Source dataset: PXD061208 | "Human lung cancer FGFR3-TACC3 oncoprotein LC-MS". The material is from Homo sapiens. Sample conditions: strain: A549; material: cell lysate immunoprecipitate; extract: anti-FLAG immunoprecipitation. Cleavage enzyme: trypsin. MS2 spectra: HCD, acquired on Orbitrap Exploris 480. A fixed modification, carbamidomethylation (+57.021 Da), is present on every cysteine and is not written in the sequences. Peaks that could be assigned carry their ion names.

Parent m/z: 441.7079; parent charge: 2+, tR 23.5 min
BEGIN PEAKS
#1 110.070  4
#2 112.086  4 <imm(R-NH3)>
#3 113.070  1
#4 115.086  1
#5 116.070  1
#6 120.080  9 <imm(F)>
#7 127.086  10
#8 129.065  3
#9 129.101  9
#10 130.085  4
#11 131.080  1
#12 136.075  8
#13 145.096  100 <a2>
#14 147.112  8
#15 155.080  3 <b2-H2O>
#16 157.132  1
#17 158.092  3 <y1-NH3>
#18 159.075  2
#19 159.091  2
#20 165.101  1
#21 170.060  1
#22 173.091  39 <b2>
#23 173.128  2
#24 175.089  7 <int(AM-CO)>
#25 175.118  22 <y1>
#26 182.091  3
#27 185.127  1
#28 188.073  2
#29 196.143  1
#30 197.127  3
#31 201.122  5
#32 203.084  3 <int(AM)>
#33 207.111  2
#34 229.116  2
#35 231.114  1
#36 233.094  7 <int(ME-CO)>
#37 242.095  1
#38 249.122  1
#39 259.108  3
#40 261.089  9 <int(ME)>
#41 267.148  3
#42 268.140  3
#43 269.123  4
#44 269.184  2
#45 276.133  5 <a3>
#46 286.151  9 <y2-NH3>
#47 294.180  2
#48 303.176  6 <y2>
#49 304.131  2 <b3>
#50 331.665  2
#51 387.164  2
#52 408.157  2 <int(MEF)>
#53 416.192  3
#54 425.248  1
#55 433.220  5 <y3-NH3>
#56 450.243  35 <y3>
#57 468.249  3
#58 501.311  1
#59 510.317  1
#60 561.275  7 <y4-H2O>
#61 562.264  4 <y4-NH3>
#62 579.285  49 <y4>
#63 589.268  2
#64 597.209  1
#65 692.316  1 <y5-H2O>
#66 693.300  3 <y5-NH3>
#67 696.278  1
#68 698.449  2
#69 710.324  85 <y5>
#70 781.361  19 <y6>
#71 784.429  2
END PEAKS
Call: TAMEFQR, 99%
Modified residues: none
Intensity explained: 79%
Cleavages seen: 6 of 6
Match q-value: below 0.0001
Protein: SWI/SNF-related matrix-associated actin-dependent regulator of chromatin subfamily A member 1 (SMARCA1, P28370)
Measured neutral mass: 881.401 Da